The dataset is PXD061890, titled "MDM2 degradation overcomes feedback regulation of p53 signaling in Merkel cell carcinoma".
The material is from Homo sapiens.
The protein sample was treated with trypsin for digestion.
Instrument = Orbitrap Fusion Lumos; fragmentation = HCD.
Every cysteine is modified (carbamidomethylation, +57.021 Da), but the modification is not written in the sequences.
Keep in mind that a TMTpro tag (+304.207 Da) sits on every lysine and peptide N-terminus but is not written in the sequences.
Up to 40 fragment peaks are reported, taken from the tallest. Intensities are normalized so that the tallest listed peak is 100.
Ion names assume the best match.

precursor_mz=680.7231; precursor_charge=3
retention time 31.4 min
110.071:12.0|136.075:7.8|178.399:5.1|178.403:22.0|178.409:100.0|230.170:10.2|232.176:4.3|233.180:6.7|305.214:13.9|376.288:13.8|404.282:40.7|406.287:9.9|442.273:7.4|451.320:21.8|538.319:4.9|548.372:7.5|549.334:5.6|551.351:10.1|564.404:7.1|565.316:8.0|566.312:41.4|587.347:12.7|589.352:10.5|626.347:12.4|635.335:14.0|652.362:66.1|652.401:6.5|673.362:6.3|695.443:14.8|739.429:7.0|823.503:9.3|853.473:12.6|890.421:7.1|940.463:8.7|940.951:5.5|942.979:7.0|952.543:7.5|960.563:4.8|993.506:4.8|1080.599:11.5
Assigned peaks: 451.320 y1 | 564.404 y2 | 695.443 y3 | 823.503 y4 | 960.563 y5 | 626.347 b3 | 739.429 b4 | 853.473 b5 | 952.543 b6 | 1080.599 b7 | 673.362 b9++ | 110.071 immonium H | 136.075 immonium Y | 305.214 whole tag
Top candidate: YSALNVQHQMLK
Probability correct: 0.99
Modified residues: only the fixed ones
Formula: C79[13C]14H152N20[15N]4O24S
Precursor mass error: -0.4 ppm
Bonds covered: 9 of 11
Protein's organism: Homo sapiens
Order not fixed by the main ion series: Y1-A3